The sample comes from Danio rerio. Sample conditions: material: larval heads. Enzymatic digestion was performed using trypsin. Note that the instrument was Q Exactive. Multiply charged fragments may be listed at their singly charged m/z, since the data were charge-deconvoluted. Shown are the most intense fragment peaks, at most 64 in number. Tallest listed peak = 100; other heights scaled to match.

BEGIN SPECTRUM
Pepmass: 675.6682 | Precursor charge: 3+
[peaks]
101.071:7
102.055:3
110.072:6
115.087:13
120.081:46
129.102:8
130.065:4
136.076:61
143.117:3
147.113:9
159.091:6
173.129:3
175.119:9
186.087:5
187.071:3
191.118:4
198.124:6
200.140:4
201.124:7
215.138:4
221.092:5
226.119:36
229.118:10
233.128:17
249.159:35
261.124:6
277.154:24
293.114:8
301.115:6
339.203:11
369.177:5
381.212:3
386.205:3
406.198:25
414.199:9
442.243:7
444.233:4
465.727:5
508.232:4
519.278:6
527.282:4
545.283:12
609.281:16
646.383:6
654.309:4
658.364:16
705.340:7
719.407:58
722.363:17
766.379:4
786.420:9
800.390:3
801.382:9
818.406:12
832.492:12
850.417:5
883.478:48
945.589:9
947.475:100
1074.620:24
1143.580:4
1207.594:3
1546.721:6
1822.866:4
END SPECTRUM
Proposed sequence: LDANISGFPYPQITWM(ox)R 0.99
Molecular formula: C93H137N23O26S; Calculated mass: 2023.9826 Da; Error: +0.1 ppm; Bond coverage: 10 of 16; Protein: Titin isoform X1 (ttn.2, A0AC58GHF7); Location: 13343-13359; Neutral mass: 2023.983 Da; Order taken from the database: L1-D2, A3-N4, S6-F8, P9-Y10, W15-M16
Ion assignments: {"947.48": "y7", "136.08": "immonium Y", "883.48": "y7-CH4SO", "120.08": "immonium F", "226.12": "internal PQ", "722.36": "y5", "233.13": "internal PY-CO", "658.36": "y5-CH4SO", "609.28": "y4", "818.41": "b8", "545.28": "y4-CH4SO", "339.20": "internal PQI", "229.12": "b2", "175.12": "y1", "786.42": "y6-CH4SO", "801.38": "b8-NH3", "414.20": "b4", "705.34": "y5-NH3", "201.12": "a2", "101.07": "immonium Q", "159.09": "immonium W", "198.12": "internal PQ-CO", "301.12": "internal DAN", "261.12": "internal PY", "465.73": "y7-NH3^2+", "850.42": "y6", "186.09": "internal AN", "527.28": "b5", "508.23": "y3", "444.23": "y3-CH4SO", "215.14": "internal IT", "654.31": "b7-NH3", "386.21": "a4", "187.07": "internal DA", "1207.59": "y9", "800.39": "b8-H2O"}